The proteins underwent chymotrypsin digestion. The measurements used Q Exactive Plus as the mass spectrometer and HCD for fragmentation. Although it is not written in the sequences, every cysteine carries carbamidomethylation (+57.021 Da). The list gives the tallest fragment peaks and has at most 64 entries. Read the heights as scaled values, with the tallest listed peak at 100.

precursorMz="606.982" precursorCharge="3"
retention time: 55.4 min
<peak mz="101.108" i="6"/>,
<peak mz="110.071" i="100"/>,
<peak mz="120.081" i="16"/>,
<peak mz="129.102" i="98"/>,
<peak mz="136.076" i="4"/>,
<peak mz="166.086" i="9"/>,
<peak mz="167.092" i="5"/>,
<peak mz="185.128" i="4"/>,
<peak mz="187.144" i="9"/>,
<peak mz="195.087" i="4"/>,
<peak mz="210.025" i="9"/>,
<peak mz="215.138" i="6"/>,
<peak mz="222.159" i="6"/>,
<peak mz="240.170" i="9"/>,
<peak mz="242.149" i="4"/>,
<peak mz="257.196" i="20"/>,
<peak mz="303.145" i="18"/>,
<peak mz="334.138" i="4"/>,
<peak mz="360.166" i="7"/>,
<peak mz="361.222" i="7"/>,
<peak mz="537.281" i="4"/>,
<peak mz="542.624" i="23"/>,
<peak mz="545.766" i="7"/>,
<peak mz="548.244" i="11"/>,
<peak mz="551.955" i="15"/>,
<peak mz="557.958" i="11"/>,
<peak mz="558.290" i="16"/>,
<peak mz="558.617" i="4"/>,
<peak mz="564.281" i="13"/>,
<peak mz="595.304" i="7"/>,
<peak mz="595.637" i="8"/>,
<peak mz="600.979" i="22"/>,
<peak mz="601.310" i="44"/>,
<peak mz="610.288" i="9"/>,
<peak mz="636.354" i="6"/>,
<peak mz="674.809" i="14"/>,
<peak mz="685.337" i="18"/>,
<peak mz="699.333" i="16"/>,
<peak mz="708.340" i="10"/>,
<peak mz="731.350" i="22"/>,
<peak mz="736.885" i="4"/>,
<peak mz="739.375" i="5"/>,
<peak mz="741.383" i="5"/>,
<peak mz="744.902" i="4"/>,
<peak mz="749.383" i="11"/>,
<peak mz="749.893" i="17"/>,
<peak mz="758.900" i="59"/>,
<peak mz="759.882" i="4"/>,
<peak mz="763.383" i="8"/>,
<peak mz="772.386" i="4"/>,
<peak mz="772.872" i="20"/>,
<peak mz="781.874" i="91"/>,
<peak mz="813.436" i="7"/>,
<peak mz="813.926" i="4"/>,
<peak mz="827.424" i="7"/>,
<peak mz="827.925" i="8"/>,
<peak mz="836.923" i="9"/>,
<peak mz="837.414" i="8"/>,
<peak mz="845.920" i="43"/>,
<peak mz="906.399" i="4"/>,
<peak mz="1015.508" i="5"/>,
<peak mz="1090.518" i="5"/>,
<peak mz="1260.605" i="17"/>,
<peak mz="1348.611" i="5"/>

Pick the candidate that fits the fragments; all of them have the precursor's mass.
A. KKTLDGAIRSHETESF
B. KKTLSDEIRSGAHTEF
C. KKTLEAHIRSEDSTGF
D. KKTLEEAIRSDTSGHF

D, i.e. KKTLEEAIRSDTSGHF.

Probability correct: 99%
Assigned peaks: 101.108 is a1; 110.071 is H immonium; 120.081 is F immonium; 129.102 is b2++; 166.086 is y1; 167.092 is internal GH-CO; 185.128 is internal AI; 187.144 is internal TL-CO; 195.087 is internal GH; 215.138 is internal TL; 240.170 is b2-NH3; 257.196 is b2; 303.145 is y2; 360.166 is y3; 545.766 is y10++; 548.244 is y5; 564.281 is y15+++; 600.979 is parent-H2O+++; 601.310 is parent-NH3+++; 610.288 is y11++; 636.354 is b11++; 674.809 is y12++; 731.350 is y13++; 749.893 is b14-H2O++; 758.900 is b14++; 772.872 is y14-H2O++; 781.874 is y14++; 827.424 is b15++; 827.925 is b15++ isotope; 836.923 is y15-H2O++; 837.414 is y15-NH3++; 845.920 is y15++; 906.399 is y8; 1090.518 is y10; 1348.611 is y12